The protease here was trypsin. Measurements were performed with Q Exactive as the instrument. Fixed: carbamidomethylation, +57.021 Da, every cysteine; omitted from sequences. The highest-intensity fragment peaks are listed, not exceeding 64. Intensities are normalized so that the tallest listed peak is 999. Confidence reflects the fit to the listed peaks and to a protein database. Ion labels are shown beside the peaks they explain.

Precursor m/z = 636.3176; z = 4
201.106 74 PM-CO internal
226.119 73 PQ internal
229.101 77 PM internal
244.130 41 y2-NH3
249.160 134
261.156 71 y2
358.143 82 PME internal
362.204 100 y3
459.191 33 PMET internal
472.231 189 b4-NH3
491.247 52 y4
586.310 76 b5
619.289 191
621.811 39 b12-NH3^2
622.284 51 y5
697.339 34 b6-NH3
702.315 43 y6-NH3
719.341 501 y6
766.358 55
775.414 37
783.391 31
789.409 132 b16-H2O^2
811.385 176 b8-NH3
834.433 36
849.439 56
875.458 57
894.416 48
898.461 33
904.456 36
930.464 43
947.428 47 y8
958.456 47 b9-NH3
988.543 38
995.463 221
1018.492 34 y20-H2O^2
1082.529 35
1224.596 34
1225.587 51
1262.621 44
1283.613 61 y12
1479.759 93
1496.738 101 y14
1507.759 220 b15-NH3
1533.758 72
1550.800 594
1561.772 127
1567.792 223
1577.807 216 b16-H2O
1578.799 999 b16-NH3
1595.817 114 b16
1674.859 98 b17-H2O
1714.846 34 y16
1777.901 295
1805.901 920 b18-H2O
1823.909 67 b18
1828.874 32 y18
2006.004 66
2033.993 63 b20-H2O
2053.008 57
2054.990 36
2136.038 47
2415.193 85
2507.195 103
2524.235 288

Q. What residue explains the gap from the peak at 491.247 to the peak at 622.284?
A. The spacing comes out at 131.037. That corresponds to methionine (M), residue mass 131.040.

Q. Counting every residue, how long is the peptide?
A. 24 amino acid residues.

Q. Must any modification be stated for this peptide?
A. No reportable modification.

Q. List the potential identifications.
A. QGFRPQGGFAGRPPAAPMPMETNK [99%]
Further peaks fit a co-eluting peptide: YITGAFPSACGK (2+, m/z 636.31): 619.289 -> y6 | 766.358 -> y7 | 894.416 -> y9 | 995.463 -> y10